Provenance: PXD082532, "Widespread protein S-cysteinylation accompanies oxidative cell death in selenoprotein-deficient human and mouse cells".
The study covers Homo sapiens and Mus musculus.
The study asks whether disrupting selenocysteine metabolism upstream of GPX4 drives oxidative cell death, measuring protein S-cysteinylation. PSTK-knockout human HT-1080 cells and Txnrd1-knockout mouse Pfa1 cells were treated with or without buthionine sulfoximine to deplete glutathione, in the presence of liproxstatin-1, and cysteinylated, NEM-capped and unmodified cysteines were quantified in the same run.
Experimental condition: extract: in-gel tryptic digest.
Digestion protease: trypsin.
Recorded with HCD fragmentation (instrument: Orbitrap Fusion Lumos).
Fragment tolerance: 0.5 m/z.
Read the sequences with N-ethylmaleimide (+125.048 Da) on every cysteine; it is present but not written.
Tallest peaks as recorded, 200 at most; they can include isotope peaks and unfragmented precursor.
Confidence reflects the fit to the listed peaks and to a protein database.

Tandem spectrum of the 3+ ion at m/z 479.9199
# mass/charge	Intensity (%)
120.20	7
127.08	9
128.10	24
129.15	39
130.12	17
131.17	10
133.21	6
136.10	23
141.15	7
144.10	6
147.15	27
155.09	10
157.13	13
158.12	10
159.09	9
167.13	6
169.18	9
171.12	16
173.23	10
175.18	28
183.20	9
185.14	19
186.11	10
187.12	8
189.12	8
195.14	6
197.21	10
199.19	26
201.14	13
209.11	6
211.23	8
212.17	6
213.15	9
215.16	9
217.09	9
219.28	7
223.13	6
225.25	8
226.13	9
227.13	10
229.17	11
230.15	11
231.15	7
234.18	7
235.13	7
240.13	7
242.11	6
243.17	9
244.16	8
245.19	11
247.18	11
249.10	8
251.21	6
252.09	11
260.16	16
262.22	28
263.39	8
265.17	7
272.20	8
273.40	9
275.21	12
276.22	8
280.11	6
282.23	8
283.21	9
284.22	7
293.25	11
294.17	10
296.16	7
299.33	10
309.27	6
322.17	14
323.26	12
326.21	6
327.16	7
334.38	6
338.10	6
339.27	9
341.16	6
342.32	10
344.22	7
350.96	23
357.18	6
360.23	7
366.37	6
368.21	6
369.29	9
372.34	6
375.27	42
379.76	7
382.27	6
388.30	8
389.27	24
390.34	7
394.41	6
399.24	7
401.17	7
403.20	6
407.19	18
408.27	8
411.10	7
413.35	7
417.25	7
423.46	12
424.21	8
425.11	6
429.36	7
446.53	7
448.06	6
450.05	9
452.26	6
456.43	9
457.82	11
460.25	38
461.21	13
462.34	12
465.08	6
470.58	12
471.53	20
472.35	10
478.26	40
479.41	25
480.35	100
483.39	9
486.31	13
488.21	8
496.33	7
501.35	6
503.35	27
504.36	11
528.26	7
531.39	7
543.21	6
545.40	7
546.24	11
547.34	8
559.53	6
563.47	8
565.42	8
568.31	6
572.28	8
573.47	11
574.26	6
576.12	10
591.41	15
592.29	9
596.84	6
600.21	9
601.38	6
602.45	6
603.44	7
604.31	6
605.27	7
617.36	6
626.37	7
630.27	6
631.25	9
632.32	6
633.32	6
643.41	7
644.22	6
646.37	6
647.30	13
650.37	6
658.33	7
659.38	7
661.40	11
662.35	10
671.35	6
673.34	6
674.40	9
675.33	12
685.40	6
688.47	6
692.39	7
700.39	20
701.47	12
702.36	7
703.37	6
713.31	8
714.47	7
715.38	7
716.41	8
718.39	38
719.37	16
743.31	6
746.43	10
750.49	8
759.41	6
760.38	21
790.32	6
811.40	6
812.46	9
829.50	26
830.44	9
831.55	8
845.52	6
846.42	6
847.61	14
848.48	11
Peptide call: [Acetyl]-LHNAIEGGTQLSR (prob. 90%)
Calculated monoisotopic mass: 1436.7372 Da | Intensity explained: 16% | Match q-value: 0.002 | Observed mass: 1436.738 Da | Order not shown by the fragments: L1-H2, A4-I5, G8-T9
Explained peaks: a1 (128.10), b2^2 (147.15), y1-H2O (157.13), y1 (175.18), y2 (262.22), y3 (375.27), b7^2 or b3-H2O (389.27), b3 (407.19), y4 (503.35), y4 13C (504.36), b5 (591.41), y6 (661.40), y7 (718.39), y7 13C (719.37), y8 (847.61)